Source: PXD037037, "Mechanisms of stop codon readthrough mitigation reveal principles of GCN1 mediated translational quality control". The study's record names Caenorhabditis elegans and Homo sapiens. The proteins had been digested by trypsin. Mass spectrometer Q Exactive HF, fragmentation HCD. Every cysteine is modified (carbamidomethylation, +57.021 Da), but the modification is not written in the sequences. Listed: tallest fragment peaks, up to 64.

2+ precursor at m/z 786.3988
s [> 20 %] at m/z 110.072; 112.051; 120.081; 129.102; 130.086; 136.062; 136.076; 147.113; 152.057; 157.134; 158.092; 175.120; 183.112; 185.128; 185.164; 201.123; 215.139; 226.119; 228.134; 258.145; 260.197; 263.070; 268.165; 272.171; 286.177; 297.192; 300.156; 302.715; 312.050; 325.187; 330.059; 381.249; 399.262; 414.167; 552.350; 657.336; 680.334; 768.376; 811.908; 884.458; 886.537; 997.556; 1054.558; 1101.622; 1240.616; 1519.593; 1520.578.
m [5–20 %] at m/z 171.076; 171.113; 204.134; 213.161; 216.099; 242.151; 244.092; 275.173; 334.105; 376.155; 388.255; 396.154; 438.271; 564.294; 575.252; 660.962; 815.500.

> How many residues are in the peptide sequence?
Number of residues: 14.

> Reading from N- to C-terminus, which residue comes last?
R, arginine.

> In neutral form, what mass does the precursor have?
The value is 1570.783 Da, the product of (m/z − 1.00728) and 2.

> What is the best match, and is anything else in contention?
ALM(ox)DAGIVQPQEQR
Assignment confidence: 99%
Next best: none

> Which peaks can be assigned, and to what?
175.120 [y1] | 657.336 [y5] | 884.458 [y7] | 997.556 [y8] | 1054.558 [y9] | 1240.616 [y11] | 185.128 [b2] | 575.252 [b6] | 158.092 [y1-NH3] | 768.376 [y6-NH3] | 268.165 [b3-CH4SO] | 157.134 [a2] | 242.151 [internal AGI] | 244.092 [internal DAG] | 325.187 [internal VQP] | 334.105 [internal M(ox)DA] | 376.155 [internal LM(ox)D] | 438.271 [internal IVQP]